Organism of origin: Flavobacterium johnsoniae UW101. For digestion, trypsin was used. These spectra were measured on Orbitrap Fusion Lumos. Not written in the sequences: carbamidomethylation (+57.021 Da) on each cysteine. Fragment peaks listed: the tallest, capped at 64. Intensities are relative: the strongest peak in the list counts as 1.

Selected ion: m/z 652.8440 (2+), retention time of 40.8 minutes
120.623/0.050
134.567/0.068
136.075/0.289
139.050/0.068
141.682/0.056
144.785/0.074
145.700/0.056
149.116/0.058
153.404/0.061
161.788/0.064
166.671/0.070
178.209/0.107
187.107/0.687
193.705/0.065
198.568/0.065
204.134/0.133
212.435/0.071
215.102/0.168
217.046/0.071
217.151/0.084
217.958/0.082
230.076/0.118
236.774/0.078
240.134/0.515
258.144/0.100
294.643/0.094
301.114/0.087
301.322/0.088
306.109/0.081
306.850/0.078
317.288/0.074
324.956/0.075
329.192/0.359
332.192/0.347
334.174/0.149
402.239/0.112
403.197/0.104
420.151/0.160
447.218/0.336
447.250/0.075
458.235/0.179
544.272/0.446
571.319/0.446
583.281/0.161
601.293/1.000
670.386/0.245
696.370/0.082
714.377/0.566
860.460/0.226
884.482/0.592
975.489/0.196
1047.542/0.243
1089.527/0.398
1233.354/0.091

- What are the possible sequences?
  GSIYGLLGPN(deam)GAGK
How sure: 0.99

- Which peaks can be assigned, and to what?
  y2 204.134 | y4 332.192 | y5 447.218 | y6 544.272 | y7 601.293 | y8 714.377 | y10 884.482 | y11 1047.542 | b3 258.144 | y2-NH3 187.107 | b3-H2O 240.134 | b4-H2O 403.197 | N(deam)GAG internal 301.114 | IYG internal 334.174 | imm(Y) 136.075

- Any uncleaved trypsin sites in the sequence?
  No missed sites.